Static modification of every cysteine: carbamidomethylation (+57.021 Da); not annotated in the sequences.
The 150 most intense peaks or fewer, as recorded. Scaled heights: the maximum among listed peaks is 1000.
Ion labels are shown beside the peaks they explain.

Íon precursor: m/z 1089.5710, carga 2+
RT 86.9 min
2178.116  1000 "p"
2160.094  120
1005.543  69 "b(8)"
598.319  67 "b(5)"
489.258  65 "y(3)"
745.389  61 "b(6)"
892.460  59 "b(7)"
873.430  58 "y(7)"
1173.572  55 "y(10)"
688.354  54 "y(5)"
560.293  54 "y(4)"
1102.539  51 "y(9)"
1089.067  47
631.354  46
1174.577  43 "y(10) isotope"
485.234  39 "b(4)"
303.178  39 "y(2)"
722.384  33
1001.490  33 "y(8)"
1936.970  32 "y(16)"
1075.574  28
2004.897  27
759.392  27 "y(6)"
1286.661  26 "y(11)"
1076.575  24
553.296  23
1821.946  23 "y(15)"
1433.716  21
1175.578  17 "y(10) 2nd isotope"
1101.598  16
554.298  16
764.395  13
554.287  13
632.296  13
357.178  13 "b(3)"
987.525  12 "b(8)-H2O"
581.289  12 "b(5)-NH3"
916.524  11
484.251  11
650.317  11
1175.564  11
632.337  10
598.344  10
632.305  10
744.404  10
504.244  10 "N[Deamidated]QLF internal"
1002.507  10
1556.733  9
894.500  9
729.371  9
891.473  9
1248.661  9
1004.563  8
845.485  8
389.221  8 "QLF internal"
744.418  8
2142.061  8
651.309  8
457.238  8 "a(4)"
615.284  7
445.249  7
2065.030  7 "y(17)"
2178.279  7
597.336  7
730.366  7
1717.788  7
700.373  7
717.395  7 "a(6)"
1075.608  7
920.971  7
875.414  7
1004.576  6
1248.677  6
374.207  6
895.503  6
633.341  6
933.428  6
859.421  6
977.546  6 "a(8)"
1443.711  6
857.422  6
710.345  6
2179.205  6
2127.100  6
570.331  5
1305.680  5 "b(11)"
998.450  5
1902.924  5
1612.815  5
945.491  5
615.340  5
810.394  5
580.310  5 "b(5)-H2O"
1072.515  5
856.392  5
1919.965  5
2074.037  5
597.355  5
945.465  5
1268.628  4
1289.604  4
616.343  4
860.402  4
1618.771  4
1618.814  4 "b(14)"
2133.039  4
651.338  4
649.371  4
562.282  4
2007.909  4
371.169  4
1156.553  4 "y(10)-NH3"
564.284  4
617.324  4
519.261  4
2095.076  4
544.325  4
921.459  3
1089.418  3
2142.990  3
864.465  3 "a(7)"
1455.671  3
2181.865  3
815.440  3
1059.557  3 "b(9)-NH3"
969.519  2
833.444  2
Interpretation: IQN[Deamidated]QLFFIATQNAQAWQR (90%)
PTMs: deamidation on N3
Formula: C99H148N28O28
Monoisotopic mass: 2177.1018 Da
Precursor mass error: +11.8 ppm
Explained intensity: 68%
Cleavages seen: 16 of 17
Source protein: Tail fiber protein (A0A6M4B7C7)
Residues: 80-97
Precursor neutral mass: 2177.127 Da
Order not shown by the fragments: Q17-R18

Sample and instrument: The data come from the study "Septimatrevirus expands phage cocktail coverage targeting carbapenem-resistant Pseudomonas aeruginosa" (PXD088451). The proteins were cleaved with trypsin. Instrument of acquisition: timsTOF HT.